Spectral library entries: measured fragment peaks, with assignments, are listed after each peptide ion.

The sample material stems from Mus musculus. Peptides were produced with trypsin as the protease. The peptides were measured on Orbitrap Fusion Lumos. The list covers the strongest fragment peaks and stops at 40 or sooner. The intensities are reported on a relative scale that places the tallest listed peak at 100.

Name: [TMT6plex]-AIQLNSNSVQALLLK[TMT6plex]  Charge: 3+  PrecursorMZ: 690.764
(120.0811 50)
(136.0761 13)
(159.0920 9)
(178.3010 8)
(202.0827 10) internal NS
(228.1347 8) internal LN
(230.1706 100) cleaved tag
(248.1812 58)
(301.2079 12) b1
(365.2392 8)
(376.2763 99) y1
(414.2917 18) b2
(428.7579 9)
(433.2973 9)
(443.7167 9)
(479.2352 19)
(489.3603 63) y2
(520.2911 19)
(529.2958 17)
(530.3505 24)
(539.3395 9)
(542.3505 52) b3
(602.4443 40) y3
(606.3489 13)
(609.2958 9)
(655.4344 30) b4
(684.3386 8)
(715.5280 18) y4
(719.4282 8)
(745.4421 20)
(769.4769 28) b5
(786.5646 18) y5
(802.4655 12)
(820.4776 14) y13-NH3^2
(856.5073 16) b6
(914.6223 10) y6
(970.5507 10) b7
(1024.5325 9)
(1039.5718 21) b8-H2O
(1057.5833 16) b8
Match confidence: 0.99

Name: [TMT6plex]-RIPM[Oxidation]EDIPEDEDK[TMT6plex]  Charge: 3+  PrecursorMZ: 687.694
(143.1181 28)
(175.1193 9)
(188.1396 9)
(199.1080 11)
(227.1029 7)
(230.1705 30) cleaved tag
(236.1841 12)
(299.1717 6)
(342.1301 7) internal PED
(344.2499 6)
(369.2452 6)
(376.2763 37) y1
(386.2718 8) b1
(390.7505 5)
(404.7482 5)
(413.2612 5)
(426.2692 14)
(454.3336 5)
(462.2617 100)
(481.2386 8) y6^2
(482.3298 21) b2-NH3
(491.3032 12) y2
(494.2609 26) b6^2
(505.3088 4)
(620.3461 14) y3
(661.3276 5)
(662.3292 7)
(666.6926 5)
(719.3912 4)
(735.3732 20) y4
(846.4056 5) y5-H2O
(847.4263 4)
(848.4353 5)
(864.4160 16) y5
(906.4901 5)
(923.5158 41) b6-CH4SO
(961.4687 29) y6
(963.4393 8)
(987.5139 7) b6
(1076.5208 7)
Match confidence: 0.99